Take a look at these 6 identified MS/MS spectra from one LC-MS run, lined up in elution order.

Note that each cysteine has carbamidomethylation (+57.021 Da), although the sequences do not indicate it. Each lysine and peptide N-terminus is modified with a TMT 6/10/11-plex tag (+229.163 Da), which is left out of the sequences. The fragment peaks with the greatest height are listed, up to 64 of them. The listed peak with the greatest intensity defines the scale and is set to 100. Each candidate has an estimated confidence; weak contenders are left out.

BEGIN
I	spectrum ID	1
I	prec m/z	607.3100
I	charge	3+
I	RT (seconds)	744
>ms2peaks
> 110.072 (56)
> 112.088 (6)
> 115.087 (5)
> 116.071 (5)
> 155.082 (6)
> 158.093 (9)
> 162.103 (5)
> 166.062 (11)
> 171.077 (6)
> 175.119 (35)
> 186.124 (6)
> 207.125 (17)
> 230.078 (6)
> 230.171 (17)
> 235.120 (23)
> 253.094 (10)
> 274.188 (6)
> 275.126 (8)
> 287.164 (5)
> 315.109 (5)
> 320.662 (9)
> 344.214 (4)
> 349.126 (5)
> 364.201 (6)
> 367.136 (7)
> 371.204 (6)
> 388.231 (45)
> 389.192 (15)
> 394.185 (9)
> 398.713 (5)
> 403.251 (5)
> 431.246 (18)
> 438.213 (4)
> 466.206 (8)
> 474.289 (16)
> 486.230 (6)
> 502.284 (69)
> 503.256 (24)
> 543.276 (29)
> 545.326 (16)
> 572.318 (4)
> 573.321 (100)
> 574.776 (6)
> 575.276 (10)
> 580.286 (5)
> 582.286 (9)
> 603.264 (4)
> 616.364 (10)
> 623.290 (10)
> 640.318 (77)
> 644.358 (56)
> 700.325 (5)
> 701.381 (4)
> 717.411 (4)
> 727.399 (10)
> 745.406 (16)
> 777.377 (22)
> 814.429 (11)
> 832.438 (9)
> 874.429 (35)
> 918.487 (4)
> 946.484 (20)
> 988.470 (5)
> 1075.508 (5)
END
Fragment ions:
| m/z | ion |
|---|---|
| 175.119 | y(1) +R |
| 274.188 | y(2) +V |
| 388.231 | y(3) +N |
| 503.256 | y(4) +D |
| 640.318 | y(5) +H |
| 320.662 | y(5)++ |
| 777.377 | y(6) +H |
| 389.192 | y(6)++ |
| 874.429 | y(7) +P |
| 988.470 | y(8) +N |
| 1075.508 | y(9) +S |
| 344.214 | b(2) +GG |
| 431.246 | b(3) +S |
| 502.284 | b(4) +A |
| 573.321 | b(5) +A |
| 644.358 | b(6) +A |
| 745.406 | b(7) +T |
| 832.438 | b(8) +S |
| 946.484 | b(9) +N |
| 158.093 | y(1)-NH3 |
| 371.204 | y(3)-NH3 |
| 486.230 | y(4)-NH3 |
| 623.290 | y(5)-NH3 |
| 727.399 | b(7)-H2O |
| 814.429 | b(8)-H2O |
| 582.286 | b(11)-NH3++ |
| 403.251 | a(3) |
| 474.289 | a(4) |
| 545.326 | a(5) |
| 616.364 | a(6) |
| 717.411 | a(7) |
| 918.487 | a(9) |
| 207.125 | PH-CO internal |
| 230.078 | DN internal |
| 235.120 | PH internal |
| 253.094 | HD internal |
| 275.126 | HH internal |
| 367.136 | HDN internal |
| 466.206 | HDNV internal |
| 110.072 | immonium H |
| 112.088 | immonium R-NH3 |
| 230.171 | intact tag |
What it could be:
#1 GGSAAATSNPHHDNVR (99%)
Modifications: only the fixed ones; Precursor error: +8.6 ppm

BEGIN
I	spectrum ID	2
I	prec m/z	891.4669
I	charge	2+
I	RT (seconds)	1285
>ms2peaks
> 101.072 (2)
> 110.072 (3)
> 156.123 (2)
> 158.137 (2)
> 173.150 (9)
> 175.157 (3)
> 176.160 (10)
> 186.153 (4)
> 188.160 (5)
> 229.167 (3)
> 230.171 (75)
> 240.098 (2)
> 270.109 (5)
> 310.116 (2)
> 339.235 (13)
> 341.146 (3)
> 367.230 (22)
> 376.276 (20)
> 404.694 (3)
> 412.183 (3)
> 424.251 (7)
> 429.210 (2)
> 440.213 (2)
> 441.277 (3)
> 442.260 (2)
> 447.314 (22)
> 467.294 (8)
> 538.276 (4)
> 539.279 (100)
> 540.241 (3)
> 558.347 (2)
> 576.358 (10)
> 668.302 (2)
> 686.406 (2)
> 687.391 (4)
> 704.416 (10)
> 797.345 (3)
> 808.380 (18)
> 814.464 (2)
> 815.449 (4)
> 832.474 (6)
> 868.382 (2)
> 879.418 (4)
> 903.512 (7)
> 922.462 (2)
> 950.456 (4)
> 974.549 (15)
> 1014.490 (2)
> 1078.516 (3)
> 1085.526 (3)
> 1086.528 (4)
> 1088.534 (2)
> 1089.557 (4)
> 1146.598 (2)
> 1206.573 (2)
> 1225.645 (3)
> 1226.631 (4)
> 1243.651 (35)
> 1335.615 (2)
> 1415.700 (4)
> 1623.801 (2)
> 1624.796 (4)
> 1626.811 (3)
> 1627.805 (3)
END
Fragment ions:
| m/z | ion |
|---|---|
| 376.276 | y(1) +K |
| 447.314 | y(2) +A |
| 576.358 | y(3) +E |
| 704.416 | y(4) +Q |
| 832.474 | y(5) +Q |
| 903.512 | y(6) +A |
| 974.549 | y(7) +A |
| 1146.598 | y(9) +GD |
| 1243.651 | y(10) +P |
| 1415.700 | y(12) +GD |
| 367.230 | b(1) +H |
| 424.251 | b(2) +G |
| 539.279 | b(3) +D |
| 808.380 | b(6) +PGD |
| 404.694 | b(6)++ |
| 879.418 | b(7) +A |
| 440.213 | b(7)++ |
| 950.456 | b(8) +A |
| 1078.516 | b(9) +Q |
| 1206.573 | b(10) +Q |
| 1335.615 | b(11) +E |
| 558.347 | y(3)-H2O |
| 686.406 | y(4)-H2O |
| 687.391 | y(4)-NH3 |
| 814.464 | y(5)-H2O |
| 815.449 | y(5)-NH3 |
| 1225.645 | y(10)-H2O |
| 1226.631 | y(10)-NH3 |
| 339.235 | a(1) |
| 922.462 | a(8) |
| 270.109 | GDP internal |
| 341.146 | PGDA internal |
| 412.183 | PGDAA internal |
| 540.241 | PGDAAQ internal |
| 101.072 | immonium Q |
| 110.072 | immonium H |
| 230.171 | intact tag |
What it could be:
#1 HGDPGDAAQQEAK (99%)
Modifications: only the fixed ones; Precursor error: +4.6 ppm

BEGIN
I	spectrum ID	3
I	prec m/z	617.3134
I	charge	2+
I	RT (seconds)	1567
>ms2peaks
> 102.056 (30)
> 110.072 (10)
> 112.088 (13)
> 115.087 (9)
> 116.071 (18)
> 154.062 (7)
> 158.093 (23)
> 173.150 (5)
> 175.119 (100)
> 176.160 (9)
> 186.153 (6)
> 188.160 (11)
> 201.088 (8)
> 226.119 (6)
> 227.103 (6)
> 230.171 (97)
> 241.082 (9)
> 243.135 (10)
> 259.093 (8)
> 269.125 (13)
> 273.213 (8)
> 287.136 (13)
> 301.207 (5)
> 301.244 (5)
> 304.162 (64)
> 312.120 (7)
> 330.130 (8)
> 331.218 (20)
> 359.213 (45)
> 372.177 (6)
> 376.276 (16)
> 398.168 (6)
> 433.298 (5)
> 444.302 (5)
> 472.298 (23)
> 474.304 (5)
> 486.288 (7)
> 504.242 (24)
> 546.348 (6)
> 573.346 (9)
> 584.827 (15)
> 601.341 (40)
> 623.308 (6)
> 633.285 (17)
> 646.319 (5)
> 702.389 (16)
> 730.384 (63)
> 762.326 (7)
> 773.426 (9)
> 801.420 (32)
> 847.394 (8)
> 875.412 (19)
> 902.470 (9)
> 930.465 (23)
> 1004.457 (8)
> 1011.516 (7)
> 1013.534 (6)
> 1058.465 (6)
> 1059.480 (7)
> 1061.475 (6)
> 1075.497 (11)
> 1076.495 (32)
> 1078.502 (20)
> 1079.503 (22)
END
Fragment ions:
| m/z | ion |
|---|---|
| 175.119 | y(1) +R |
| 304.162 | y(2) +E |
| 504.242 | y(4) +EA |
| 633.285 | y(5) +E |
| 762.326 | y(6) +E |
| 875.412 | y(7) +I |
| 359.213 | b(1) +E |
| 472.298 | b(2) +I |
| 601.341 | b(3) +E |
| 730.384 | b(4) +E |
| 930.465 | b(6) +EA |
| 158.093 | y(1)-NH3 |
| 287.136 | y(2)-NH3 |
| 331.218 | a(1) |
| 444.302 | a(2) |
| 573.346 | a(3) |
| 702.389 | a(4) |
| 902.470 | a(6) |
| 201.088 | EA internal |
| 241.082 | EE-H2O internal |
| 243.135 | IE internal |
| 259.093 | EE internal |
| 312.120 | EEA-H2O internal |
| 330.130 | EEA internal |
| 372.177 | IEE internal |
| 102.056 | immonium E |
| 112.088 | immonium R-NH3 |
| 230.171 | intact tag |
What it could be:
#1 EIEEEAER (95%)
#2 EIEEAEER (5%)
The peaks leave doubt about the order of one residue pair.
Modifications: only the fixed ones; Precursor error: +2.8 ppm
Probably co-isolated: ANACNSVIR, 2+, precursor 617.33. Ions: y(4) 474.304, b(3) 486.288, b(4) 646.319, b(6) 847.394

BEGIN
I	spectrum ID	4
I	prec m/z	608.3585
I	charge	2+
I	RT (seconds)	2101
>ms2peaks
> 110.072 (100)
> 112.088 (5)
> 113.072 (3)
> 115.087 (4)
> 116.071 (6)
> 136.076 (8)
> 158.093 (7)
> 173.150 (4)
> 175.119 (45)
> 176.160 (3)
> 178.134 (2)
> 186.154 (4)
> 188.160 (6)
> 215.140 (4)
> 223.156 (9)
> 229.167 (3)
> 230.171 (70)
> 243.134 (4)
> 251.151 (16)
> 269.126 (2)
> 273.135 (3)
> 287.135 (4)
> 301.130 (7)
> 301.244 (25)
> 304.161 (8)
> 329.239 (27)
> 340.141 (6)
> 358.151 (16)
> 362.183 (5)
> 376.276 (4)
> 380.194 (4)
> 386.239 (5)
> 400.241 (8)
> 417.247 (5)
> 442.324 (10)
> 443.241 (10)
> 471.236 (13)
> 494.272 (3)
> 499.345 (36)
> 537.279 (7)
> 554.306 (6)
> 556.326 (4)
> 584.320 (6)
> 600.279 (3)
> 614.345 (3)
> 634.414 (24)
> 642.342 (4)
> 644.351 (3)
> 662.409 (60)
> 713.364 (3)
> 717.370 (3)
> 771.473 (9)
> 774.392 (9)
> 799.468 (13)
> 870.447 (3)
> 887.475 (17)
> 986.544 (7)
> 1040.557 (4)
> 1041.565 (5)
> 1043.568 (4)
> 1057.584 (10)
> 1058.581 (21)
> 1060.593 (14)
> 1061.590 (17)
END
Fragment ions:
| m/z | ion |
|---|---|
| 175.119 | y(1) +R |
| 304.161 | y(2) +E |
| 417.247 | y(3) +L |
| 554.306 | y(4) +H |
| 717.370 | y(5) +Y |
| 774.392 | y(6) +G |
| 887.475 | y(7) +I |
| 329.239 | b(1) +V |
| 442.324 | b(2) +I |
| 499.345 | b(3) +G |
| 662.409 | b(4) +Y |
| 799.468 | b(5) +H |
| 400.241 | b(5)++ |
| 158.093 | y(1)-NH3 |
| 287.135 | y(2)-NH3 |
| 537.279 | y(4)-NH3 |
| 870.447 | y(7)-NH3 |
| 301.244 | a(1) |
| 634.414 | a(4) |
| 771.473 | a(5) |
| 215.140 | LE-CO internal |
| 223.156 | HL-CO internal |
| 243.134 | LE internal |
| 251.151 | HL internal |
| 273.135 | YH-CO internal |
| 301.130 | YH internal |
| 358.151 | GYH internal |
| 362.183 | HLE-H2O internal |
| 380.194 | HLE internal |
| 471.236 | IGYH internal |
| 110.072 | immonium H |
| 112.088 | immonium R-NH3 |
| 136.076 | immonium Y |
| 230.171 | intact tag |
What it could be:
#1 VIGYHLER (99%)
Modifications: only the fixed ones; Precursor error: +4.1 ppm

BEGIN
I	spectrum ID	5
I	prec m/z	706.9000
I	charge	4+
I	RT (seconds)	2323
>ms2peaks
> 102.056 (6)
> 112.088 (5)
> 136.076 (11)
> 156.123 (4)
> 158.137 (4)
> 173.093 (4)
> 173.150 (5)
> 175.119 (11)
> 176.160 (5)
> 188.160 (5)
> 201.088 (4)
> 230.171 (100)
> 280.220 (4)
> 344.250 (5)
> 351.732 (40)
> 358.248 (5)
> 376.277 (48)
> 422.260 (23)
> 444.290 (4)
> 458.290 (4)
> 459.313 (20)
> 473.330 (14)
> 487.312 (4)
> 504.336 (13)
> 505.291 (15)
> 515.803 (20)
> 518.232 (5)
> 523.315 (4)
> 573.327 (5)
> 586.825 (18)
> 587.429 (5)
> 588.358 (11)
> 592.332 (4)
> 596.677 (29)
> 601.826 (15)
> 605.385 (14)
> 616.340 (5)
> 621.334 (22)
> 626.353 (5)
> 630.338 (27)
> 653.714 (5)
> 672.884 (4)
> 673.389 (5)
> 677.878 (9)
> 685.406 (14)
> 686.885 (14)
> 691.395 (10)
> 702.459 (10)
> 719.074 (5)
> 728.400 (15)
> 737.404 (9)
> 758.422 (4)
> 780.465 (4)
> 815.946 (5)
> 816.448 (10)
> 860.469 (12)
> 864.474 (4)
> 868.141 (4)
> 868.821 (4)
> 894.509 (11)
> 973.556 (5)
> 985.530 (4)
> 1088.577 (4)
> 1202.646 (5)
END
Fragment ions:
| m/z | ion |
|---|---|
| 376.277 | y(1) +K |
| 523.315 | y(2) +M[Oxidation] |
| 587.429 | b(1) +K |
| 358.248 | b(3)++ +GA |
| 458.290 | b(5)++ +AE |
| 515.803 | b(6)++ +D |
| 1202.646 | b(8) +GD |
| 601.826 | b(8)++ |
| 894.509 | b(11)++ +KLD |
| 596.677 | b(11)+++ |
| 691.395 | b(14)+++ +IGN |
| 459.313 | y(2)-CH4SO |
| 588.358 | y(3)-CH4SO |
| 973.556 | y(7)-CH4SO |
| 1088.577 | y(8)-CH4SO |
| 860.469 | y(11)-H2O++ |
| 102.056 | immonium E |
| 230.171 | intact tag |
What it could be:
#1 KGAAEDGDKLDIGNTEM[Oxidation]K (99%)
Modifications: oxidation on M17; Precursor error: +8.8 ppm

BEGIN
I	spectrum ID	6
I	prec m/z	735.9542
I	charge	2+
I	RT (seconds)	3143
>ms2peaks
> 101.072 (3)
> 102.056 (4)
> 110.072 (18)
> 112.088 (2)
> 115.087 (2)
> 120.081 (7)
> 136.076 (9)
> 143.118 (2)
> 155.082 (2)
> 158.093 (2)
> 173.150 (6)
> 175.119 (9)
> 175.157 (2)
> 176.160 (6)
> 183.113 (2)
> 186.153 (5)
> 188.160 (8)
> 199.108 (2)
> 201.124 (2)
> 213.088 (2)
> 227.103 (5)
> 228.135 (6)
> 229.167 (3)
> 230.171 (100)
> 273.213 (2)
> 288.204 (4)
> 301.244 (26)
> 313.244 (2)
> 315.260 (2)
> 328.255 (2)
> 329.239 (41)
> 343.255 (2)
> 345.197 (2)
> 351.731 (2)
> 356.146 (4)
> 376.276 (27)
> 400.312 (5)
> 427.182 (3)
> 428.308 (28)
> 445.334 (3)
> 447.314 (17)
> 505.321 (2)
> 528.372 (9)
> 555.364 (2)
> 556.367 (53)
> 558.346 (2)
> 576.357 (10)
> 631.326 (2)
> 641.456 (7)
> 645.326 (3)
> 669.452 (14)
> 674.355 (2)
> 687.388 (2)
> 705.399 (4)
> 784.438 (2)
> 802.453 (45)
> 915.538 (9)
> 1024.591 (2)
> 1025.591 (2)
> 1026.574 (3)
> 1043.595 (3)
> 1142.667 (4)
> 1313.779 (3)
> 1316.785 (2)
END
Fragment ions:
| m/z | ion |
|---|---|
| 376.276 | y(1) +K |
| 447.314 | y(2) +A |
| 576.357 | y(3) +E |
| 705.399 | y(4) +E |
| 802.453 | y(5) +P |
| 915.538 | y(6) +L |
| 1043.595 | y(7) +Q |
| 1142.667 | y(8) +V |
| 329.239 | b(1) +V |
| 428.308 | b(2) +V |
| 556.367 | b(3) +Q |
| 669.452 | b(4) +L |
| 1024.591 | b(7) +PEE |
| 558.346 | y(3)-H2O |
| 687.388 | y(4)-H2O |
| 784.438 | y(5)-H2O |
| 1025.591 | y(7)-H2O |
| 1026.574 | y(7)-NH3 |
| 301.244 | a(1) |
| 400.312 | a(2) |
| 528.372 | a(3) |
| 641.456 | a(4) |
| 199.108 | PE-CO internal |
| 227.103 | PE internal |
| 228.135 | VQ internal |
| 356.146 | PEE internal |
| 427.182 | PEEA internal |
| 101.072 | immonium Q |
| 102.056 | immonium E |
| 230.171 | intact tag |
What it could be:
#1 VVQLPEEAK (99%)
Modifications: only the fixed ones; Precursor error: +5.4 ppm

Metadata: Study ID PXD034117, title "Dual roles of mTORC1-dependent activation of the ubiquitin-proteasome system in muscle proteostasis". The sample was obtained from Mus musculus. The sample: material: skeletal muscle. Protein digestion was performed with trypsin. The spectra were recorded on Q Exactive HF.